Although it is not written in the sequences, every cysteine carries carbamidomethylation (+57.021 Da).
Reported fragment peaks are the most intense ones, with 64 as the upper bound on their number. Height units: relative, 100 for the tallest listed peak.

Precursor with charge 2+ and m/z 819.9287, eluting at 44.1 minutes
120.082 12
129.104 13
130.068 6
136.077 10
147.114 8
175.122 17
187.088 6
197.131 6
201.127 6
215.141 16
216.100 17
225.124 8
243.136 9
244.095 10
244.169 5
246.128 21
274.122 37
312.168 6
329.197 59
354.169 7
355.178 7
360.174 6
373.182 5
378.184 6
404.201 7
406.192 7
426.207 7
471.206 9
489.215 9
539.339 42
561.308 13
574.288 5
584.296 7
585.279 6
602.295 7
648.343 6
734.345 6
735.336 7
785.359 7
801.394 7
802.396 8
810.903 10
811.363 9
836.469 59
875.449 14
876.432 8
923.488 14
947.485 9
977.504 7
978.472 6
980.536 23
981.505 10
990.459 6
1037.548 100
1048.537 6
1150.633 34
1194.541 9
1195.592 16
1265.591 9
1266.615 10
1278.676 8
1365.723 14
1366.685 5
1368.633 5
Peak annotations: 175.122 [y1], 329.197 [y3], 539.339 [y5], 836.469 [y8], 980.536 [y10], 1037.548 [y11], 1150.633 [y12], 1278.676 [y13], 1365.723 [y14], 274.122 [b2], 489.215 [b4], 602.295 [b5], 312.168 [y3-NH3], 471.206 [b4-H2O], 584.296 [b5-H2O], 585.279 [b5-NH3], 785.359 [b8-H2O], 246.128 [a2], 216.100 [internal-SQ]
Rank 1: SWSQLGGSPAEPIPGR
How sure: 0.99
Other contenders: none in contention
PTMs: none
Intensity explained: 57%
Cleavages seen: 9 of 15
Protein: Basal cell adhesion molecule (BCAM, P50895)
Precursor neutral mass: 1637.843 Da
Peptide ends: one end was not made by the enzyme

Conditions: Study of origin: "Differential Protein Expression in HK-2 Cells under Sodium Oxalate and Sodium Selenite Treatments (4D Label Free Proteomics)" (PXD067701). The sample was prepared from Homo sapiens. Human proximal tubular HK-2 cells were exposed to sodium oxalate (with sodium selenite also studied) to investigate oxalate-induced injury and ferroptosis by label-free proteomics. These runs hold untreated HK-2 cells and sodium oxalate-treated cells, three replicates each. Recorded for this sample: strain: HK-2; material: cells. Proteins were cut into peptides with trypsin. Instrument: Q Exactive, HCD.